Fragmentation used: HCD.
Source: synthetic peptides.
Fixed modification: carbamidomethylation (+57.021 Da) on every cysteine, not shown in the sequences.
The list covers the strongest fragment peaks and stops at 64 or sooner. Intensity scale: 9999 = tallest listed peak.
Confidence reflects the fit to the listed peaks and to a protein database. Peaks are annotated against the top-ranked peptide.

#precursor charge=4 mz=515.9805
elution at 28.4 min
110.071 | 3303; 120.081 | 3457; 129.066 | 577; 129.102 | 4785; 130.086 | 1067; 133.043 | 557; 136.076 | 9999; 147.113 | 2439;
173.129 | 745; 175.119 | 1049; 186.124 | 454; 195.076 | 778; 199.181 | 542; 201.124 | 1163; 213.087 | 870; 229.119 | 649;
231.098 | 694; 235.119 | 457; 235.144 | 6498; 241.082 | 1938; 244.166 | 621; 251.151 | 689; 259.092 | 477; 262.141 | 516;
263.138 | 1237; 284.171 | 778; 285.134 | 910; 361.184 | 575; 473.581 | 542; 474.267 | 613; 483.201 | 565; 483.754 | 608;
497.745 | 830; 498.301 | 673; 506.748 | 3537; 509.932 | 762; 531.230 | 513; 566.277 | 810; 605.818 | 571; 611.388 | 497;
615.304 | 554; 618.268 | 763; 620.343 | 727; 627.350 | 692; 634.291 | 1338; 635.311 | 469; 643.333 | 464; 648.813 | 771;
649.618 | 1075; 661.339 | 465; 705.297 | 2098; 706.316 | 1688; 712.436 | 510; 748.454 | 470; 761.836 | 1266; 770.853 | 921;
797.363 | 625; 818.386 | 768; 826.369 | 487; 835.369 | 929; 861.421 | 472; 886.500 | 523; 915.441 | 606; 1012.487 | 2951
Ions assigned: 147.113 (y1), 284.171 (y2), 531.230 (y4), 618.268 (y5), 705.297 (y6), 818.386 (y7), 915.441 (y8), 1012.487 (y9), 506.748 (y9 2+), 648.813 (y11 2+), 706.316 (y12 2+), 770.853 (y13 2+), 835.369 (y14 2+), 263.138 (b2), 129.102 (y1-H2O), 130.086 (y1-NH3), 497.745 (y9-H2O 2+), 566.277 (y10-H2O 2+), 761.836 (y13-H2O 2+), 826.369 (y14-H2O 2+), 235.144 (a2), 173.129 (int(LS-CO)), 201.124 (int(LS)), 229.119 (int(VE)), 231.098 (int(EE-CO)), 235.119 (int(HP)), 241.082 (int(EE-H2O)), 259.092 (int(EE)), 285.134 (int(FH)), 110.071 (imm H), 120.081 (imm F), 133.043 (imm C(cam)), 136.076 (imm Y)
Shortlist: {"YVEEEDFHPPLSSCSHK": 0.99}
Formula: C90H129N23O31S
Theoretical neutral mass: 2059.8946 Da
Error: -0.8 ppm
Observed mass: 2059.893 Da